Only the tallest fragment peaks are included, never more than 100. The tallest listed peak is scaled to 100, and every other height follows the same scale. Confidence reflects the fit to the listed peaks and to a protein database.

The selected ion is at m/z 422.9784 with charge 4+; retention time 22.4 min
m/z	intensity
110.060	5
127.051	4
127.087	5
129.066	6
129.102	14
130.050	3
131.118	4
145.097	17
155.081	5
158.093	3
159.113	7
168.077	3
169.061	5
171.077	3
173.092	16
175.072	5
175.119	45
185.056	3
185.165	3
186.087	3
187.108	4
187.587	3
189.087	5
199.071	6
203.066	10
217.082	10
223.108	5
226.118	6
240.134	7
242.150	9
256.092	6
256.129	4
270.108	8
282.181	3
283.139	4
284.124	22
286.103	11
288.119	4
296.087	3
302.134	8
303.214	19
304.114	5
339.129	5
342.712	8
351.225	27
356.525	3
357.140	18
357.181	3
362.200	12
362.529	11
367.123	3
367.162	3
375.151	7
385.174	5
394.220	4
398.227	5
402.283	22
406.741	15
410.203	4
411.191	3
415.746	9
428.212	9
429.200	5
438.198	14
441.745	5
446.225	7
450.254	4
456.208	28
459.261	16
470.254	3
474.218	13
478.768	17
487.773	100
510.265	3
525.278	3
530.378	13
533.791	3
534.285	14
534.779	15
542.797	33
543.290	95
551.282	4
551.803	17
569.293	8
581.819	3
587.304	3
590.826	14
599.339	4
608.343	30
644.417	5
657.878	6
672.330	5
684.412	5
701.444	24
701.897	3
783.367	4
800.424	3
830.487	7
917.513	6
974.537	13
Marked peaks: 175.12 y1 +R | 303.21 y2 +K | 402.28 y3 +V | 530.38 y4 +K | 644.42 y5 +N | 701.44 y6 +G | 351.23 y6++ | 830.49 y7 +E | 415.75 y7++ | 917.51 y8 +S | 459.26 y8++ | 974.54 y9 +G | 487.77 y9++ | 551.80 y10++ +Q | 608.34 y11++ +L | 657.88 y12++ +V | 173.09 b2 +AT | 288.12 b3 +D | 375.15 b4 +S | 474.22 b5 +V | 587.30 b6 +L | 158.09 y1-NH3 | 684.41 y6-NH3 | 342.71 y6-NH3++ | 406.74 y7-H2O++ | 450.25 y8-H2O++ | 478.77 y9-H2O++ | 542.80 y10-H2O++ | 543.29 y10-NH3++ | 599.34 y11-H2O++ | 800.42 y15-H2O++ | 155.08 b2-H2O | 270.11 b3-H2O | 357.14 b4-H2O | 456.21 b5-H2O | 569.29 b6-H2O | 145.10 a2 | 446.23 a5 | 159.11 int. SV-CO | 175.07 int. DS-CO | 185.06 int. DS-H2O | 186.09 int. QG | 187.11 int. SV | 189.09 int. TD-CO | 199.07 int. TD-H2O | 203.07 int. DS | 217.08 int. TD | 242.15 int. LQ | 284.12 int. DSV-H2O | 286.10 int. TDS-H2O | 302.13 int. DSV | 304.11 int. TDS
Candidate peptides:
1. ATDSVLQGSEGNKVKR, probability 99%
Mods: none
Elemental formula: C69H121N23O26
Theoretical neutral mass: 1687.8853 Da
Precursor mass error: -0.5 ppm
Explained intensity: 75%
Organism: Homo sapiens
Stretches of unproven order: A1-T2

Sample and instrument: The biological material was derived from Homo sapiens. The proteins were cleaved with trypsin. These are HCD spectra.